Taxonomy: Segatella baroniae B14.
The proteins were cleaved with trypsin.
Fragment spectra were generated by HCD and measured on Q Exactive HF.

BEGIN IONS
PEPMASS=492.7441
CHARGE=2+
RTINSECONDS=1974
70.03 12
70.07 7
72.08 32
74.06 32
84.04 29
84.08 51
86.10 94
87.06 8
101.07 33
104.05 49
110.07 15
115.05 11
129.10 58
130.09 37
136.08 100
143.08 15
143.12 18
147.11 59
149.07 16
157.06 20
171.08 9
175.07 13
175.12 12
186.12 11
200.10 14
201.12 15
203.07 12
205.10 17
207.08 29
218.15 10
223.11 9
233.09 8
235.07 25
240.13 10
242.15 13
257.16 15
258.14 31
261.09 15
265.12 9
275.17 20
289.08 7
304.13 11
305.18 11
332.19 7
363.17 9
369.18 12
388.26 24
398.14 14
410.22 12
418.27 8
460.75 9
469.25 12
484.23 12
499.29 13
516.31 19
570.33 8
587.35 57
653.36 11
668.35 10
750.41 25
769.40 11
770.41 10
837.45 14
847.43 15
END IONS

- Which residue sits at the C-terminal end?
  That is lysine (K).

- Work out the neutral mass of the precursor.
  The value is 983.474 Da, the product of (m/z − 1.00728) and 2.

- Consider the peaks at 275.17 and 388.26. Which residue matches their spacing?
  The difference is 113.09, which corresponds to leucine or isoleucine (L/I), residue mass 113.08.

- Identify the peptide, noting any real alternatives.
  1. M[Oxidation]SYAQLQK (0.99)

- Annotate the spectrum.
  imm(Y) 136.08, imm(L/I) 86.10, y1+ 147.11, y1-H2O+ 129.10, y5+ 587.35, imm(K-NH3) 84.08, imm(M) 104.05, y1-NH3+ 130.09, imm(Q) 101.07, y2-NH3+ 258.14, a2+ 207.08, imm(Q-NH3) 84.04, b2+ 235.07, y6+ 750.41, y3+ 388.26, y2+ 275.17, y4+ 516.31, y2-H2O+ 257.16, b3+ 398.14, y7+ 837.45, int(AQ) 200.10, int(QL) 242.15, y4-NH3+ 499.29, y7-H2O++ 410.22, precursor-NH3++ 484.23, b2-CH4SO+ 171.08, precursor-CH4SO++ 460.75, int(YAQ) 363.17, y5-NH3+ 570.33